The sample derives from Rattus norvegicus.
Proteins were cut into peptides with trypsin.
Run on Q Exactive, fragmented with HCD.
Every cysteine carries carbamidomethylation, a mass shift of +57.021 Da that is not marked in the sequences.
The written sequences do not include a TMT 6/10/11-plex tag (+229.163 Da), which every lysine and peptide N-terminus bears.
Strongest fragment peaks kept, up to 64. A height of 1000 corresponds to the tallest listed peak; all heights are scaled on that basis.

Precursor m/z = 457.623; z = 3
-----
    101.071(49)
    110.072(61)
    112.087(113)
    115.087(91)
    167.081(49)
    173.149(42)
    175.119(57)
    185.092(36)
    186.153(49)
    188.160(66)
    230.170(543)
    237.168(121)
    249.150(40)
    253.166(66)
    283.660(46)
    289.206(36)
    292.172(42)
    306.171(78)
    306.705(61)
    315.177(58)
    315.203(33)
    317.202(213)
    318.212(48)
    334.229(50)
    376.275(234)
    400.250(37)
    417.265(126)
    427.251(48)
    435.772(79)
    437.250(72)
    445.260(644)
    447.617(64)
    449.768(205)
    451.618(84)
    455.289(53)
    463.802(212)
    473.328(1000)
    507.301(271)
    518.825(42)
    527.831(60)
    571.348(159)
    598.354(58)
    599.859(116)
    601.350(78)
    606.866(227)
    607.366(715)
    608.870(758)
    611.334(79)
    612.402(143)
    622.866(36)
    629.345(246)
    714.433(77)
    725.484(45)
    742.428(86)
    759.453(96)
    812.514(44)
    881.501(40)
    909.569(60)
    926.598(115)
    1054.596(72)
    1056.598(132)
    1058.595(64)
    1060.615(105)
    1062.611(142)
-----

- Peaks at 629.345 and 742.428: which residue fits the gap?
  Gap of 113.083 observed, consistent with residue mass 113.084 for leucine or isoleucine (L/I).

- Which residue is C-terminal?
  That is lysine (K).

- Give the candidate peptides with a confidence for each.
  SQPSLRPK (99%)

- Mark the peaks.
  101.071 = Imm-Q, 112.087 = Imm-R-NH3, 167.081 = internal PS-H2O, 185.092 = internal PS, 230.170 = tag ion, 237.168 = y2 2+, 289.206 = a1, 306.705 = y3-NH3 2+, 317.202 = b1, 376.275 = y1, 417.265 = a2, 427.251 = b2-H2O, 445.260 = b2, 449.768 = b6 2+, 451.618 = parent-H2O 3+, 455.289 = y6-NH3 2+, 463.802 = y6 2+, 473.328 = y2, 518.825 = y7-H2O 2+, 527.831 = y7 2+, 601.350 = a4, 611.334 = b4-H2O, 612.402 = y3-NH3, 629.345 = b4, 714.433 = a5, 725.484 = y4-NH3, 742.428 = b5, 812.514 = y5-NH3, 881.501 = b6-NH3, 909.569 = y6-NH3, 926.598 = y6

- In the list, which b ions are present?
  b1, b2, b4, b5 and b6.

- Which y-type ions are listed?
  y1, y2, y6 and y7.

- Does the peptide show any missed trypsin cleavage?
  Count: 0.

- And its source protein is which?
  Collagen alpha-2(I) chain (Col1a2, P02466), residues 1130 to 1137.